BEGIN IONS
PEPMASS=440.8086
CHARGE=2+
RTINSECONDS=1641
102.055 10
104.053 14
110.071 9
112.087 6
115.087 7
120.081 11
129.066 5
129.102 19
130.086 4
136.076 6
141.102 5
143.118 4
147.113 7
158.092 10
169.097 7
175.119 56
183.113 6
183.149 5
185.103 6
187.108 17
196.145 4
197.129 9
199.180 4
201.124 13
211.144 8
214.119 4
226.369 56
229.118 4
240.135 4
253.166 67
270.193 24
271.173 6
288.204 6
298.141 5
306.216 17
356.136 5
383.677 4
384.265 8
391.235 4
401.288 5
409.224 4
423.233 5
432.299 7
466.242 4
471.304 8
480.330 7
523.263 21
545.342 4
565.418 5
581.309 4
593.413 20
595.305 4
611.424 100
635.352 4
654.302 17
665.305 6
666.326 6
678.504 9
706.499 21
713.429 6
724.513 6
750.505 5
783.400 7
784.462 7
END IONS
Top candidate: LRPIILR
Assignment confidence: uncertain, 60%
Other possibilities: none close
Annotation:
ion	m/z
y1	175.119
y2	288.204
y3	401.288
y5	611.424
y5^2	306.216
y6^2	384.265
b2	270.193
b4	480.330
b5	593.413
b6	706.499
y1-NH3	158.092
y2-NH3	271.173
y6-NH3	750.505
b2-NH3	253.166
a5	565.418
a6	678.504
parent-NH3^2	432.299
internal-PI-CO	183.149
internal-PI	211.144
Imm-R-NH3	112.087

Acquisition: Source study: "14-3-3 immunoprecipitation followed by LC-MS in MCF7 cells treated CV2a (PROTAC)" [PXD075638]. Source organism: Homo sapiens. Sample details: strain: MCF7; material: cells; extract: pan-14-3-3 immunoprecipitation. The digesting enzyme was trypsin. Spectra were recorded on Orbitrap Exploris 480 using HCD fragmentation.